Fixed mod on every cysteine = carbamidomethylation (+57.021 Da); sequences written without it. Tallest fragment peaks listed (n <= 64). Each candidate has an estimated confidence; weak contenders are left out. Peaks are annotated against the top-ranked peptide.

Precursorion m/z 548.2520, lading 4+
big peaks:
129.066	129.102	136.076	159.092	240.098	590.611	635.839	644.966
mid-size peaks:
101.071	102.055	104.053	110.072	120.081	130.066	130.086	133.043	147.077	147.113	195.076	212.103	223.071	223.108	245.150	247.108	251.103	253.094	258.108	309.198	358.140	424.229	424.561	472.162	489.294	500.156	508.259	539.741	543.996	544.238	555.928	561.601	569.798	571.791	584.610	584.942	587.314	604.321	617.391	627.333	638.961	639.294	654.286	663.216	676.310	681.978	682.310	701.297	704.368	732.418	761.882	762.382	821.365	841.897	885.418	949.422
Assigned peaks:
| m/z | ion |
|---|---|
| 147.113 | y1 +K |
| 617.391 | y4 +WRK |
| 309.198 | y4²⁺ |
| 732.418 | y5 +D |
| 587.314 | y9²⁺ |
| 635.839 | y10²⁺ +P |
| 424.229 | y10³⁺ |
| 704.368 | y11²⁺ +H |
| 761.882 | y12²⁺ +D |
| 508.259 | y12³⁺ |
| 841.897 | y13²⁺ +C |
| 561.601 | y13³⁺ |
| 885.418 | y14²⁺ +S |
| 590.611 | y14³⁺ |
| 644.966 | y15³⁺ +Y |
| 258.108 | b2 +EQ |
| 129.102 | y1-H2O |
| 130.086 | y1-NH3 |
| 240.098 | b2-H2O |
| 102.055 | a1 |
| 543.996 | p-NH3⁴⁺ |
| 223.108 | int YS-CO |
| 251.103 | int YS |
| 253.094 | int DH |
| 500.156 | int SCDH |
| 654.286 | int PPASWD |
| 101.071 | Imm-Q |
| 110.072 | Imm-H |
| 133.043 | Imm-C(cam) |
| 136.076 | Imm-Y |
| 159.092 | Imm-W |
| 424.561 | y10³⁺ iso1 |
| 762.382 | y12²⁺ iso1 |
Putative IDs:
1. EQYSCDHPPASWDWRKK | very strong
PTMs: only the fixed ones
Elemental formula: C97H136N28O29S
Calculated mass: 2188.9749 Da
Cleavages seen: 10 of 16
Order taken from the database: E1-Q2, P9-W12, W14-K16

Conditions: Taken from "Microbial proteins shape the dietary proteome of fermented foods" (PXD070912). Sample details: material: tempeh; extract: SDS lysate, S-Trap tryptic peptides. Digest: trypsin. MS2 spectra: HCD, acquired on Orbitrap Exploris 480.